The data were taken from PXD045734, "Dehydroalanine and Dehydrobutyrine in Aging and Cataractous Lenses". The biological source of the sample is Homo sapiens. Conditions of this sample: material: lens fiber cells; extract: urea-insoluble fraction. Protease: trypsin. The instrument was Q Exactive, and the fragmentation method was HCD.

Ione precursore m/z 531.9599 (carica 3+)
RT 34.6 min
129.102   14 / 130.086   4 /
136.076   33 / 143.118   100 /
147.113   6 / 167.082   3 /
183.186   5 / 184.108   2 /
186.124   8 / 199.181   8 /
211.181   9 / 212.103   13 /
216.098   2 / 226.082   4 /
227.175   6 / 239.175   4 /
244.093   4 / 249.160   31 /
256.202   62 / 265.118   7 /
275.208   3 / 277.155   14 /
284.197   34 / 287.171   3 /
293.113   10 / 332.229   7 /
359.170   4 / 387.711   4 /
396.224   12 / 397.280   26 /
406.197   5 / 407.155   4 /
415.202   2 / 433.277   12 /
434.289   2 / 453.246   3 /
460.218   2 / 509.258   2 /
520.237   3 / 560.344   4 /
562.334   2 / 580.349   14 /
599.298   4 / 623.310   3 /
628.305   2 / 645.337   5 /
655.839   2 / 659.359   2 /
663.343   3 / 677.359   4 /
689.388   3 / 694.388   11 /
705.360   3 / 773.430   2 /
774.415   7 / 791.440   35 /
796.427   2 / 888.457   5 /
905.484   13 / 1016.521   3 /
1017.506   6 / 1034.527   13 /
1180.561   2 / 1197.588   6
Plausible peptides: {"[+57.0215]-IILYENPNFTGKK": "75%"}
Precursor neutral mass: 1592.858 Da
Identified fragments: {"129.10": "y1-H2O", "130.09": "y1-NH3", "136.08": "imm. Y", "143.12": "a1", "147.11": "y1", "184.11": "int. NP-CO", "186.12": "int. GK", "199.18": "int. IL-CO", "212.10": "int. NP", "216.10": "int. EN-CO", "226.08": "int. EN-H2O", "227.18": "int. IL", "244.09": "int. EN", "249.16": "int. LY-CO", "256.20": "a2", "265.12": "int. YE-CO", "275.21": "y2", "277.16": "int. LY", "284.20": "b2", "287.17": "int. TGK", "293.11": "int. YE", "332.23": "y3", "359.17": "int. PNF", "387.71": "y7-NH3++", "396.22": "y7++", "397.28": "b3", "406.20": "int. LYE", "407.16": "int. YEN", "433.28": "y4", "453.25": "y8++", "460.22": "int. PNFT", "509.26": "y9-NH3++", "520.24": "int. LYEN", "560.34": "b4", "562.33": "y5-H2O", "580.35": "y5", "599.30": "y10++", "645.34": "int. PNFTGK", "655.84": "y11++", "677.36": "y6-NH3", "689.39": "b5", "694.39": "y6", "773.43": "y7-H2O", "774.42": "y7-NH3", "791.44": "y7", "888.46": "y8-NH3", "905.48": "y8", "1016.52": "y9-H2O", "1017.51": "y9-NH3", "1034.53": "y9", "1180.56": "y10-NH3", "1197.59": "y10"}